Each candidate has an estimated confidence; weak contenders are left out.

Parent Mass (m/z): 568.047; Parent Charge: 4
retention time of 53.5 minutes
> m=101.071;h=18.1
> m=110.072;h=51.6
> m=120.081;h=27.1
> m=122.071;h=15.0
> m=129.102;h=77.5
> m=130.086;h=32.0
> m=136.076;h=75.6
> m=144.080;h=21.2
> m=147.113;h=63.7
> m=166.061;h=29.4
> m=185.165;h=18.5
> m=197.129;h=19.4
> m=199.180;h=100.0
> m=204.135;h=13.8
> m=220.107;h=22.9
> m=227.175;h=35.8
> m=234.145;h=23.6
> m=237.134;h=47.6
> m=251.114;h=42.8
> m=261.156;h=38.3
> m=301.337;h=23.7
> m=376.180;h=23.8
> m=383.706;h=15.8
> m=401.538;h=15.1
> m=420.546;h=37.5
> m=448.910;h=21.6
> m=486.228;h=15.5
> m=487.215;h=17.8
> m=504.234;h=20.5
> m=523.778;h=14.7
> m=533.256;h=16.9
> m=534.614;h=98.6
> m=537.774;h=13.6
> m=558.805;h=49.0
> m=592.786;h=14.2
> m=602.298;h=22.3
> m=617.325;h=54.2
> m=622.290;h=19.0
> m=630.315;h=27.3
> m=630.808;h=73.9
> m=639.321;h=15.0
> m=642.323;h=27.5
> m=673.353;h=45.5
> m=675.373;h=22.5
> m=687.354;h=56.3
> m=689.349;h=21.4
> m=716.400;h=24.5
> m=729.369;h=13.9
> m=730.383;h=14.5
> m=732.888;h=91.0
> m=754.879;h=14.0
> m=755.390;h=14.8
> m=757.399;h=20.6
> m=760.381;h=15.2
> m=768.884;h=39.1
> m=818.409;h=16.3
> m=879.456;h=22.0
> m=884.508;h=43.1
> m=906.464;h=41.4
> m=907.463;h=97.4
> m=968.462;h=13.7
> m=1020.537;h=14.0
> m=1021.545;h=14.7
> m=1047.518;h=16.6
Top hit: QIDNLRTNHQGIYVLQDNK (fairly confident)
Modifications: none; Calculated monoisotopic mass: 2268.1611 Da; Matched intensity: 37%; From protein: Trafficking protein particle complex subunit 6B (Trappc6b, Q9D289); Order taken from the database: Q1-G11, L15-Q16
Peak assignments:
- 147.113: y1
- 261.156: y2
- 376.180: y3
- 617.325: y5
- 716.400: y6
- 879.456: y7
- 639.321: b11++
- 129.102: y1-H2O
- 130.086: y1-NH3
- 486.228: y4-H2O
- 487.215: y4-NH3
- 537.774: b9-H2O++
- 602.298: b10-NH3++
- 630.315: b11-H2O++
- 630.808: b11-NH3++
- 687.354: b12-NH3++
- 768.884: b13-NH3++
- 818.409: b14-NH3++
- 101.071: a1
- 110.072: H immonium
- 136.076: Y immonium

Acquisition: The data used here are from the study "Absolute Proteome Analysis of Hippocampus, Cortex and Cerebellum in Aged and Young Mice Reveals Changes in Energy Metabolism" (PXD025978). In terms of species, the sample is from Mus musculus. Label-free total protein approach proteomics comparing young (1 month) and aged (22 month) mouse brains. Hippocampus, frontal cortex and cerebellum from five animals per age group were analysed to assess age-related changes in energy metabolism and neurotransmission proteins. The sample: strain: C57BL/10J; extract: SDS lysate, MED FASP LysC and trypsin digest. Digestion: trypsin. Measured on Q Exactive HF (HCD).